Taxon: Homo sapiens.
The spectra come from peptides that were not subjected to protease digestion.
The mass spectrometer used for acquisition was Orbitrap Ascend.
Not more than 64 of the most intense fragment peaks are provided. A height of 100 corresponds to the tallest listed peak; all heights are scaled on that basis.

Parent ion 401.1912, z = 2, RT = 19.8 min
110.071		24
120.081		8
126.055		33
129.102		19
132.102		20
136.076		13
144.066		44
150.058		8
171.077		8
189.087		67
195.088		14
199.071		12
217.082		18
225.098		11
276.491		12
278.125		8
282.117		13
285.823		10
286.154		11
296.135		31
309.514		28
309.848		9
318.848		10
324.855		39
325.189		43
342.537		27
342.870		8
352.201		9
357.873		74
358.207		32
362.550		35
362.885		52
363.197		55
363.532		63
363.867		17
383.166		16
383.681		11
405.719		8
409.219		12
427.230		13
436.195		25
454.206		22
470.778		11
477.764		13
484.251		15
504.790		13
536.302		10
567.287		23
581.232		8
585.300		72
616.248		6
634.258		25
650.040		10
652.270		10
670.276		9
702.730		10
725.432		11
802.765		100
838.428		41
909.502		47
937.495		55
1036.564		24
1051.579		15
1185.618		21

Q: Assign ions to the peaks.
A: 132.10 [y1 +L], 427.23 [y4 +HSA], 484.25 [y5 +G], 585.30 [y6 +T], 217.08 [b2 +DT], 670.28 [b7], 409.22 [y4-H2O], 567.29 [y6-H2O], 199.07 [b2-H2O], 581.23 [b6-H2O], 652.27 [b7-H2O], 189.09 [a2], 110.07 [immonium H]

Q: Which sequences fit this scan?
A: DTTGHSAL, 0.99

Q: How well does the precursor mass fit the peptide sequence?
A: Theoretical m/z 401.1905; mass error +1.7 ppm.